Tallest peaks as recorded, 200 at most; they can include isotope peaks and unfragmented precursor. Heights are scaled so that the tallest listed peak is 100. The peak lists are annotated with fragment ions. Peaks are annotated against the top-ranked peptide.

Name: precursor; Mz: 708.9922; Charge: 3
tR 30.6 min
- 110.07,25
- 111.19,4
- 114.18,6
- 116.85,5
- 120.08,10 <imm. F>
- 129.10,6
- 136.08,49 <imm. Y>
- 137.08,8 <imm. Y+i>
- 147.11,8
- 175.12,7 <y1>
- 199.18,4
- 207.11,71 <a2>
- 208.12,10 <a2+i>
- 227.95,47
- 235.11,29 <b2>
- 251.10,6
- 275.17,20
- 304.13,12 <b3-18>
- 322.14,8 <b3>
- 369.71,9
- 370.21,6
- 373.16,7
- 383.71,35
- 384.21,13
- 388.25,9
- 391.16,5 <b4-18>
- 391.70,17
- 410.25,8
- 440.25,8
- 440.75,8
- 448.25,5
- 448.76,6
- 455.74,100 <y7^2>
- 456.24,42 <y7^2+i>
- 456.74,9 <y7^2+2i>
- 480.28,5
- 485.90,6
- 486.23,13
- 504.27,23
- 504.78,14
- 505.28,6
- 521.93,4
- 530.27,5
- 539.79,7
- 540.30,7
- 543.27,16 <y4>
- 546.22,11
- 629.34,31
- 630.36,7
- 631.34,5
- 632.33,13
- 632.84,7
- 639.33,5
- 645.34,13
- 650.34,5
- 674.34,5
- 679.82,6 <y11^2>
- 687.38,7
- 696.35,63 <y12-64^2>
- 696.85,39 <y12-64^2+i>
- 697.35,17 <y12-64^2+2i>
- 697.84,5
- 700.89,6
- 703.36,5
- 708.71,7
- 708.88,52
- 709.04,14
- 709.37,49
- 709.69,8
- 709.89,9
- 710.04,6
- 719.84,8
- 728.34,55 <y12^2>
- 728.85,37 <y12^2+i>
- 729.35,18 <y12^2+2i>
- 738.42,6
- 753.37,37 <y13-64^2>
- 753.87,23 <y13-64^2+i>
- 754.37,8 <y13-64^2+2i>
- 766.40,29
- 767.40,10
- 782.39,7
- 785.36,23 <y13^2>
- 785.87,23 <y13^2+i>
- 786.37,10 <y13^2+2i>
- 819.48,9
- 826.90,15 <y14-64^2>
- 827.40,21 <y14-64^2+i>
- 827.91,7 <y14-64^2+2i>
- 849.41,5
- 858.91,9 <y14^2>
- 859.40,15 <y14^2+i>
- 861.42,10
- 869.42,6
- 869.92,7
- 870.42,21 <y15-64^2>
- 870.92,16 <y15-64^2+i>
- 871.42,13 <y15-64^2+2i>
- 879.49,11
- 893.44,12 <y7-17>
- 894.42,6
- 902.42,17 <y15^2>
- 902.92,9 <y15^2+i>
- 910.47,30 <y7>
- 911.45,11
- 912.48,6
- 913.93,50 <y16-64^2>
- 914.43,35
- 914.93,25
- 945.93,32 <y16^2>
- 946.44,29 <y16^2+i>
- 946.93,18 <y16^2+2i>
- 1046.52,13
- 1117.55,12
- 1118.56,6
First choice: AYSSFNPVM[Oxidation]SDPNRPPC[Propionamide]R 0.70
Precursor neutral mass: 2123.955 Da

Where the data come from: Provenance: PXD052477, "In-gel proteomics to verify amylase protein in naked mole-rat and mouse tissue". Species listed for the study: Mus musculus and Heterocephalus glaber. The sample: extract: in-gel tryptic digest. Enzyme used for proteolysis: trypsin. Instrument: Orbitrap Exploris 480, HCD.